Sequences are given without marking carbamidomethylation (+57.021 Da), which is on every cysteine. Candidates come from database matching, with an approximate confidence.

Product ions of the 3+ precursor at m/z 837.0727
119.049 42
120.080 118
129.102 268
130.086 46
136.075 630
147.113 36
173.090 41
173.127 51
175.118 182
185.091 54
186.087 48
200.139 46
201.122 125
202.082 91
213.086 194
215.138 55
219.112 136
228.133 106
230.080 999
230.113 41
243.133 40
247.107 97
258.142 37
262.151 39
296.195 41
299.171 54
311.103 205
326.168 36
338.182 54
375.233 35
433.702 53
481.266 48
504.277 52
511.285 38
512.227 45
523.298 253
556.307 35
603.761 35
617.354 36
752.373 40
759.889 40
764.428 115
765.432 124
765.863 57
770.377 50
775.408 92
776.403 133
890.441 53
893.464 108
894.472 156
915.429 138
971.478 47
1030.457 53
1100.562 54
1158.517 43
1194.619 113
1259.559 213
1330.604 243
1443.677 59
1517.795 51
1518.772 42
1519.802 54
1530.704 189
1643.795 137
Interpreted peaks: {"Imm-Y": 136.075, "y1": 175.118, "b2-CH4SO": 247.107, "internal-GSL": 258.142, "y4(2+)": 262.151, "internal-LAN": 299.171, "b2": 311.103, "y2": 338.182, "y4": 523.298, "y6": 752.373, "y13(2+)": 765.863, "y7": 915.429, "y17(2+)": 971.478, "y8": 1030.457, "y9": 1158.517, "y10": 1259.559, "y11": 1330.604, "y12": 1443.677, "y13": 1530.704, "y14": 1643.795}
Rank 1: YM(+15.99)GSLANILSIATQDYNDGKYR (99%)
Molecular formula: C109H169N29O37S
Theoretical neutral mass: 2508.1955 Da
Mass error: +0.3 ppm
Explained intensity: 40%
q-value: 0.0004
From protein: Metallo-beta-lactamase domain-containing protein (TRIADDRAFT_37642, B3RTI2)
Probably mixed in: TDKFPVSNVPDLGEIEFIELSR (3+), giving y3 375.233, y4 504.277, y6 764.428, y7 893.464

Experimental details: Organism(s): Trichoplax sp. H2. Sample conditions: material: whole animals. Digest: trypsin. Spectra were recorded on Q Exactive using HCD fragmentation.